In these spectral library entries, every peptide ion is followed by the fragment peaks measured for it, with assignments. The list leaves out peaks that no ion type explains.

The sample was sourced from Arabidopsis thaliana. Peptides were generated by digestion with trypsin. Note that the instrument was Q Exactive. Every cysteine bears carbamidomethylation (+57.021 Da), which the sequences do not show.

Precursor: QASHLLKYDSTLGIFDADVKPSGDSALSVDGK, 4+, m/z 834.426
505.261, int 8 <y5>
520.256, int 7 <b5-NH3>
566.774, int 11 <y12 2+>
633.337, int 11 <b6-NH3>
650.358, int 6 <b6>
680.360, int 7 <y14 2+>
698.858, int 10 <b13-H2O 2+>
707.866, int 6 <b13 2+>
755.402, int 7 <b14-H2O 2+>
764.403, int 5 <b14 2+>
773.389, int 6 <y16 2+>
776.416, int 6 <y8>
829.912, int 13 <precursor-H2O 4+>
830.906, int 17 <y17 2+>
886.454, int 5 <b16-H2O 2+>
904.436, int 32 <y18 2+>
948.459, int 6 <y10>
960.982, int 10 <y19 2+>
979.983, int 15 <b18-NH3 2+>
989.491, int 47 <y20 2+>
1035.501, int 8 <y11>
1046.033, int 16 <y21 2+>
1056.539, int 5 <b9>
1096.546, int 5 <y22 2+>
1114.534, int 8 <y12-H2O>
1132.548, int 100 <y12>
1226.603, int 6 <b11-H2O>
1260.642, int 17 <y13>
1340.672, int 7 <b12-NH3>
1359.693, int 8 <y14>
1474.739, int 6 <y15>
Chance of being right: 99%

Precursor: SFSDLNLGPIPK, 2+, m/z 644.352
511.325, int 23 <y5>
624.405, int 12 <y6>
635.342, int 6 <precursor-H2O 2+>
738.447, int 25 <y7>
851.529, int 23 <y8>
966.558, int 18 <y9>
1053.591, int 100 <y10>
Chance of being right: 99%